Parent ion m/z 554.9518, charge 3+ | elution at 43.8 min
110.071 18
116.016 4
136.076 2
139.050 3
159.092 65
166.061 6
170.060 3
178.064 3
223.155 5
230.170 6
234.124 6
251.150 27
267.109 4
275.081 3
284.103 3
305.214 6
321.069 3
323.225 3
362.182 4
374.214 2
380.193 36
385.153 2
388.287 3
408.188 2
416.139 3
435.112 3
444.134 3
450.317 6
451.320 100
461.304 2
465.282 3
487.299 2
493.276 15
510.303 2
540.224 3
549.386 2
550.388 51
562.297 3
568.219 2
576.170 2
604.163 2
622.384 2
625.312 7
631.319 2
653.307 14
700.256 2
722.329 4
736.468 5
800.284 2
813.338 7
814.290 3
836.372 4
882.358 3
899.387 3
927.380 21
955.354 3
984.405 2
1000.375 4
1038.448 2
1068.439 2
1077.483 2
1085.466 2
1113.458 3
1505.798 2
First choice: LHEIC(cam)C(cam)NWVK(tmtpro) (secure)
PTMs: carbamidomethylation on C5, carbamidomethylation on C6 and a TMTpro tag on K10; Chemical formula: C67[13C]7H116N18[15N]2O19S2; Error: -0.4 ppm; Intensity explained: 77%; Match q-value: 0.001; Protein's organism: Rattus norvegicus; Residues the ladder does not order: L1-H2
Ion assignments: {"110.071": "imm. H", "159.092": "imm. W", "223.155": "a2", "251.150": "b2", "267.109": "internal-HE", "275.081": "internal-C(cam)N", "305.214": "cleaved tag", "321.069": "internal-C(cam)C(cam)", "362.182": "b3-H2O", "380.193": "b3", "435.112": "internal-C(cam)C(cam)N", "451.320": "y1", "465.282": "a4", "493.276": "b4", "540.224": "internal-HEIC(cam)", "550.388": "y2", "625.312": "a5", "653.307": "b5", "736.468": "y3", "813.338": "b6", "899.387": "a7", "927.380": "b7", "1085.466": "a8", "1113.458": "b8"}

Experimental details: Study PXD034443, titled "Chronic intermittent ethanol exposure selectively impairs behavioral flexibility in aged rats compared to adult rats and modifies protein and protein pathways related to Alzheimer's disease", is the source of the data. In terms of species, the sample is from Rattus norvegicus. The sample: material: hippocampus; time: young adult (8 weeks old at start); tmt mix: ethanol gavage and water gavage rats; fraction: 24. The digesting enzyme was trypsin. Mass spectrometer used: Q Exactive HF.